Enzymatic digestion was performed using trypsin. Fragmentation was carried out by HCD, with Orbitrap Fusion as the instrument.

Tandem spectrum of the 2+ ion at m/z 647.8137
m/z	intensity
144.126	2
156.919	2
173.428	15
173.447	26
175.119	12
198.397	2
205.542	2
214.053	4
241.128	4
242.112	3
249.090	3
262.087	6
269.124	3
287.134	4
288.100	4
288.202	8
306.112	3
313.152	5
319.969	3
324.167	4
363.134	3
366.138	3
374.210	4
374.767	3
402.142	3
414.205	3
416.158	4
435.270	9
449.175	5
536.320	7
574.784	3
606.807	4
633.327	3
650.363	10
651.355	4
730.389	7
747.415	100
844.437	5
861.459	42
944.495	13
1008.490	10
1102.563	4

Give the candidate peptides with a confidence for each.
GAGTM[Oxidation]NPNTFLR
Match probability: 99%

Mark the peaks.
175.119 y1; 249.090 int TM[Oxidation]; 262.087 int M[Oxidation]N; 269.124 b4-H2O; 287.134 b4; 288.100 int GTM[Oxidation]-H2O; 288.202 y2; 306.112 int GTM[Oxidation]; 313.152 int PNT; 363.134 int TM[Oxidation]N; 374.210 y6++; 416.158 b5-H2O; 435.270 y3; 536.320 y4; 574.784 y10-H2O++; 633.327 y5-NH3; 650.363 y5; 730.389 y6-NH3; 747.415 y6; 844.437 y7-NH3; 861.459 y7; 944.495 y8-CH4SO; 1008.490 y8; 1102.563 y10-CH4SO

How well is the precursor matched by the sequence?
Theoretical m/z 647.8141; mass error -0.6 ppm.

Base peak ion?
Peak m/z 747.415 -> y6: the last 6 residues (PNTFLR), charge 1+.

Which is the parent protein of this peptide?
Glycine--tRNA ligase alpha subunit (glyQ, Q182B9), residues 30 to 41.

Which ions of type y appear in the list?
y1, y2, y3, y4, y5, y6, y7 and y8.